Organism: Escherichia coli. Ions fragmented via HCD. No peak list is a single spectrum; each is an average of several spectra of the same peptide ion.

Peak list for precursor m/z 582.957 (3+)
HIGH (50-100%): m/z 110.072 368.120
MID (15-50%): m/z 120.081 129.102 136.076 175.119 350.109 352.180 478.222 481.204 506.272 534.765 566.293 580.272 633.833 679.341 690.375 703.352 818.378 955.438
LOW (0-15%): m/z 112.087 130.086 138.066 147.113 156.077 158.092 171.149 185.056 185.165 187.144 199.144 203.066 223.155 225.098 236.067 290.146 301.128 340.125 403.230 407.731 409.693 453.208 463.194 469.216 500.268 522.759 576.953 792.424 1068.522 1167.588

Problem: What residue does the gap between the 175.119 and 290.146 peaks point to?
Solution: The gap is 115.027, which matches aspartate (D), residue mass 115.027.

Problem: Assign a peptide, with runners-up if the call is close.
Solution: DDHLVVLHDHYLDR (99%)

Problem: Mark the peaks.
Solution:
110.072  imm H
368.120  b3
175.119  y1
703.352  y5
818.378  y6
566.293  y4
136.076  imm Y
478.222  y7^2
633.833  y10^2
506.272  y12^3
481.204  b4
690.375  y11^2
580.272  b5
534.765  y8^2
350.109  b3-H2O
955.438  y7
679.341  b6
352.180  y5^2
403.230  y3
576.953  precursor-H2O^3
1068.522  y8
409.693  y6^2
792.424  b7
199.144  VV internal
522.759  b9^2
469.216  y7-H2O^2
171.149  VV-CO internal
301.128  HY internal
453.208  a4
463.194  b4-H2O
1167.588  y9
158.092  y1-NH3
340.125  a3
290.146  y2
112.087  imm R-NH3
203.066  a2